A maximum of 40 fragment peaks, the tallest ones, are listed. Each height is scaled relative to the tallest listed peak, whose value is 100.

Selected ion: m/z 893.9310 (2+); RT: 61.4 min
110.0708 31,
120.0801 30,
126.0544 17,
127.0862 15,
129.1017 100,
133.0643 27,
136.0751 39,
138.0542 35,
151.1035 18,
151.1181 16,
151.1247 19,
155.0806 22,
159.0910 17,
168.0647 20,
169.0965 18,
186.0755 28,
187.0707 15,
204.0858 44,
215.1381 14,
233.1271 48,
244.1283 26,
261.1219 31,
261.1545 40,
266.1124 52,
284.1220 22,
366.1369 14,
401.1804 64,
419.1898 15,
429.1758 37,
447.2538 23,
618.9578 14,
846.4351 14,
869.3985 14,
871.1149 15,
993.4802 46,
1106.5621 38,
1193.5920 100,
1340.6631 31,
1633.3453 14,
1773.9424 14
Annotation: 261.15 is y2 +KN, 447.25 is y4 +SV, 993.48 is y9, 1106.56 is y10 +L, 1193.59 is y11 +S, 1340.66 is y12 +F, 187.07 is b2 +EG, 284.12 is b3 +P, 244.13 is y2-NH3, 266.11 is b3-H2O, 429.18 is b4-H2O, 127.09 is internal-GP-CO, 155.08 is internal-GP, 215.14 is internal-LT, 233.13 is internal-PY-CO, 261.12 is internal-PY, 120.08 is F immonium, 136.08 is Y immonium
Suggested sequence: EGPYFSLTSTEQSVKN (confident)
Formula: C78H119N19O29
Monoisotopic mass: 1785.8421 Da
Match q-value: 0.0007
From protein: Nidogen-2 (NID2, Q14112)
Residues: 238-253
Species: Homo sapiens
Precursor neutral mass: 1785.847 Da
Stretches of unproven order: E1-G2, T8-Q12, S13-V14, K15-N16

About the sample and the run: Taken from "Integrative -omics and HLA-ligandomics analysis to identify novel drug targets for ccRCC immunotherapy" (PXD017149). Taxonomy: Homo sapiens. Sample conditions: material: tumor tissue; clinical group: clear cell renal cell carcinoma; extract: HLA class II peptides (Tü39 and L243 immunoprecipitation). Protease treatment was omitted before the peptides were measured. Acquired on LTQ Orbitrap with HCD.